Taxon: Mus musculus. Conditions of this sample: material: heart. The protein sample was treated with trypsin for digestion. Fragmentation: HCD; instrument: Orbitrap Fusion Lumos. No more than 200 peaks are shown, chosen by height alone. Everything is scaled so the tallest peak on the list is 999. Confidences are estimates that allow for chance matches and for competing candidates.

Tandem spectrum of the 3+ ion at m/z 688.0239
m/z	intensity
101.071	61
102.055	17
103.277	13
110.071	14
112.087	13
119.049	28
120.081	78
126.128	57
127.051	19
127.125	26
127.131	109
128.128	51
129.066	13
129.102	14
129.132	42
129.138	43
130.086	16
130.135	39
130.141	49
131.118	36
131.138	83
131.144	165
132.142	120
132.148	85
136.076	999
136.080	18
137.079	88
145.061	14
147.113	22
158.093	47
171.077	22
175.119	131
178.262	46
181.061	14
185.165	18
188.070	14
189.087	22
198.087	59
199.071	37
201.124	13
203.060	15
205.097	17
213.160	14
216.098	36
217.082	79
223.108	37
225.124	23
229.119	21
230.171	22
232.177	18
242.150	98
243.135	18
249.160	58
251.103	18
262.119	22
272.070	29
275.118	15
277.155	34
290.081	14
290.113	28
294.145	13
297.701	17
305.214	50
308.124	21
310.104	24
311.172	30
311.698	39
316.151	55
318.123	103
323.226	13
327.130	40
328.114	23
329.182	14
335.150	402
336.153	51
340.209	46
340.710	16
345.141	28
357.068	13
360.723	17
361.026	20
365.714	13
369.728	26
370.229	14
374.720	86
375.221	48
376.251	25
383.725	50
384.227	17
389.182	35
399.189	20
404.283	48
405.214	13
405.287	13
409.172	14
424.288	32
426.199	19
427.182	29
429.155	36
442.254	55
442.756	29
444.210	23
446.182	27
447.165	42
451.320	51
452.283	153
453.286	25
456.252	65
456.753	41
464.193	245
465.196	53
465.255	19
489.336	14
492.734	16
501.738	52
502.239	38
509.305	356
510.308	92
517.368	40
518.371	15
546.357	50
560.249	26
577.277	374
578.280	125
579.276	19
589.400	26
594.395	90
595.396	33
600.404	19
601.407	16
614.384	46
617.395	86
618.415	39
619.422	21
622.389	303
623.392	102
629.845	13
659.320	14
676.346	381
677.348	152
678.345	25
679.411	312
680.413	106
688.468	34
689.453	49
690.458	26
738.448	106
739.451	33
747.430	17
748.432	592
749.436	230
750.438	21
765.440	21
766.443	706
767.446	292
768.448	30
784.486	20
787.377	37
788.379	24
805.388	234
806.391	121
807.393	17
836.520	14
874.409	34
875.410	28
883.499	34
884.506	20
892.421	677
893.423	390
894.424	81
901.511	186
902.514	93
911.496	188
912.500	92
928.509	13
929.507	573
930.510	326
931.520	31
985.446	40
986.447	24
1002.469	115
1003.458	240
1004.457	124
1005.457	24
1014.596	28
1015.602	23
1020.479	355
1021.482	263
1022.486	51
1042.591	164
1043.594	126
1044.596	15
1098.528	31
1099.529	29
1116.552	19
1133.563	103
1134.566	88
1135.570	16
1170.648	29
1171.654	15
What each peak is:
y1	175.119
y2	335.150
y3	464.193
y4	577.277
y5	676.346
y6	805.388
y7	892.421
y8	1020.479
y9	1133.563
b1	452.283
b2	509.305
b3	622.389
b4	679.411
b5	766.443
b6	929.507
b7	1042.591
b8	1170.648
y1-NH3	158.093
y2-NH3	318.123
y3-H2O	446.182
y3-NH3	447.165
y4-NH3	560.249
y5-NH3	659.320
y6-H2O	787.377
y7-H2O	874.409
y8-H2O	1002.469
y8-NH3	1003.458
y8-H2O²⁺	501.738
b5-H2O	748.432
b6-H2O	911.496
a1	424.288
a3	594.395
a5	738.448
a6	901.511
a7	1014.596
internal GS-H2O	127.051
internal GS	145.061
internal VI-CO	185.165
internal SE-CO	189.087
internal QS-H2O	198.087
internal SE-H2O	199.071
internal EV-CO	201.124
internal VI	213.160
internal QS	216.098
internal SE	217.082
internal SY-CO	223.108
internal IE-H2O	225.124
internal EV	229.119
internal LQ	242.150
internal IE	243.135
internal YL-CO	249.160
internal SY	251.103
internal EC(+57.02)-H2O	272.070
internal YL	277.155
internal EC(+57.02)	290.081
internal GSY-H2O	290.113
internal GSY	308.124
internal LQS-H2O	311.172
internal SEV	316.151
internal QSE-H2O	327.130
internal LQS	329.182
internal QSE	345.141
internal YLQ	405.214
internal QSEV	444.210
imm. Q	101.071
imm. E	102.055
imm. R-NH3	112.087
imm. F	120.081
imm. Y	136.076
whole tag	305.214
reporter	126.128
reporter	127.125
reporter	127.131
reporter	128.128
reporter	129.132
reporter	129.138
reporter	130.135
reporter	130.141
reporter	131.138
reporter	131.144
reporter	132.142
reporter	132.148
imm. Y iso1	137.079
y2 iso1	336.153
b1 iso1	453.286
y3 iso1	465.196
y8-H2O²⁺ iso1	502.239
b2 iso1	510.308
y4 iso1	578.280
a3 iso1	595.396
b3 iso1	623.392
y5 iso1	677.348
y5 iso2	678.345
b4 iso1	680.413
a5 iso1	739.451
b5-H2O iso1	749.436
b5-H2O iso2	750.438
b5 iso1	767.446
b5 iso2	768.448
y6-H2O iso1	788.379
y6 iso1	806.391
y6 iso2	807.393
y7-H2O iso1	875.410
y7 iso1	893.423
y7 iso2	894.424
a6 iso1	902.514
b6-H2O iso1	912.500
b6 iso1	930.510
b6 iso2	931.520
y8-NH3 iso1	1004.457
y8-NH3 iso2	1005.457
a7 iso1	1015.602
y8 iso1	1021.482
y8 iso2	1022.486
b7 iso1	1043.594
b7 iso2	1044.596
y9 iso1	1134.566
y9 iso2	1135.570
b8 iso1	1171.654
Proposed sequence: (+304.21)-FGIGSYLQSEVIEC(+57.02)R
Reliability: 99%
PTMs: a TMTpro tag on the N-terminus and carbamidomethylation on C14; Formula: C85[13C]7H145N21[15N]2O28S; Monoisotopic mass: 2061.0526 Da; Error: -1.3 ppm; Explained intensity: 86%; Cleavages seen: 14 of 14; Protein: Titin (Ttn, A2ASS6); Protein's organism: Mus musculus; Precursor neutral mass: 2061.050 Da; Residues the ladder does not order: none